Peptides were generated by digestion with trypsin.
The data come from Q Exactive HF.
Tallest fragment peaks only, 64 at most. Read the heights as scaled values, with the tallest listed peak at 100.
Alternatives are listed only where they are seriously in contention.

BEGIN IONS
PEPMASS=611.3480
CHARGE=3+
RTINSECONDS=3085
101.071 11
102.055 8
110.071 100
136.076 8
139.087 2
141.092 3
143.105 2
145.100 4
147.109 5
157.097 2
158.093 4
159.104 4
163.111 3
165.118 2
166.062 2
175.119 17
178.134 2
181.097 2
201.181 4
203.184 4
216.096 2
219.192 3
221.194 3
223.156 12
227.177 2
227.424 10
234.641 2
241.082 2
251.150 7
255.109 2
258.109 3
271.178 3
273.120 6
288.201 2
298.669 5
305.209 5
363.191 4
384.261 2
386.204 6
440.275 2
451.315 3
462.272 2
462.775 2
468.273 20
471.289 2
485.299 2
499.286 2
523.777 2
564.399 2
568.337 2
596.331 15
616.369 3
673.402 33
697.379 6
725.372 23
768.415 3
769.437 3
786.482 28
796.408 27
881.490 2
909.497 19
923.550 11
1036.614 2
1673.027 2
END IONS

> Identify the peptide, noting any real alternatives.
[+304.2054]-YQEALHLGSQLLR 0.99

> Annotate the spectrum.
175.119 y1; 288.201 y2; 616.369 y5; 673.402 y6; 786.482 y7; 923.550 y8; 462.272 y8²⁺; 1036.614 y9; 468.273 b1; 596.331 b2; 725.372 b3; 796.408 b4; 909.497 b5; 523.777 b6²⁺; 158.093 y1-NH3; 271.178 y2-NH3; 384.261 y3-NH3; 769.437 y7-NH3; 440.275 a1; 568.337 a2; 697.379 a3; 768.415 a4; 216.096 int(SQ); 223.156 int(LH-CO); 251.150 int(LH); 258.109 int(QE); 386.204 int(LGSQ); 101.071 imm(Q); 102.055 imm(E); 110.071 imm(H); 136.076 imm(Y); 305.209 intact tag; 462.775 y8²⁺ 13C

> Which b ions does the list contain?
b1, b2, b3, b4, b5 and b6.

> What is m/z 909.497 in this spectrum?
m/z 909.497 represents b5, namely the first 5 residues (YQEAL), charge 1+.